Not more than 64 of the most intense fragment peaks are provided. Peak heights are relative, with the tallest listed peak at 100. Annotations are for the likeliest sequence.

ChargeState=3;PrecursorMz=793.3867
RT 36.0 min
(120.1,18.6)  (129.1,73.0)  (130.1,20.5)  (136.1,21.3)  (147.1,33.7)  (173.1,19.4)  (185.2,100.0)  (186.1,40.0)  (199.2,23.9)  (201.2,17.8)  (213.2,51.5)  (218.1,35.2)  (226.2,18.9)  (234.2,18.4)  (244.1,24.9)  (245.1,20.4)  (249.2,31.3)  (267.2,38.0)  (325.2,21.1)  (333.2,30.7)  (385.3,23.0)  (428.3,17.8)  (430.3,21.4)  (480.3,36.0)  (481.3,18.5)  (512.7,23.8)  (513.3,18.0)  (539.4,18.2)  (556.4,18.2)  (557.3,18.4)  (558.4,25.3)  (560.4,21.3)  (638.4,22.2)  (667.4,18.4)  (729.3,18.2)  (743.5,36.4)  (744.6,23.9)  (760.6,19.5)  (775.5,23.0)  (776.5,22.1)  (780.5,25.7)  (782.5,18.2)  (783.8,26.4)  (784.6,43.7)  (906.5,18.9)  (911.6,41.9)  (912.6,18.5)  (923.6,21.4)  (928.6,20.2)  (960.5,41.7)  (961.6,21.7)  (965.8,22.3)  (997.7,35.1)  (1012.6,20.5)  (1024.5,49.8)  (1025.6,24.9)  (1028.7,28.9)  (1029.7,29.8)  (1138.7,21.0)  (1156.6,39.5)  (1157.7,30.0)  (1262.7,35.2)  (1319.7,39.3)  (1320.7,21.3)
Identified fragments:
147.1,y1 +K
218.1,y2 +A
333.2,y3 +D
480.3,y4 +F
780.5,y7 +NSV
1024.5,y9 +PM(+15.99)
1138.7,y10 +N
997.7,y18^2+
213.2,b2 +LV
385.3,b4 +GD
923.6,b9
129.1,y1-H2O
201.2,y2-NH3
906.5,b9-NH3
185.2,a2
120.1,imm(F)
1025.6,y9 iso1
ID: LVGDPAKNQVAM(+15.99)NPM(+15.99)NSVFDAK (confidence 0.90)
Mods: oxidation on M12 and oxidation on M15
Elemental formula: C101H164N28O34S2
Error: -1.0 ppm
Share of listed intensity explained: 34%
Bond coverage: 10 of 21
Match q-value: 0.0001
Organism: Exaiptasia diaphana
Precursor neutral mass: 2377.138 Da
Residues the ladder does not order: L1-V2, G3-D4, P5-Q9, V10-M12, P14-M15, N16-V18

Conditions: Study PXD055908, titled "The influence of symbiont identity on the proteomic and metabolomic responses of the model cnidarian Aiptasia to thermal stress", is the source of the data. The sample analysed here came from Exaiptasia diaphana. The sample: material: host tissue fraction (symbionts removed). The peptides result from digestion with trypsin. Mass spectrometer Orbitrap Fusion Lumos, fragmentation HCD. Fragment masses are of low resolution, good to about 0.5 m/z.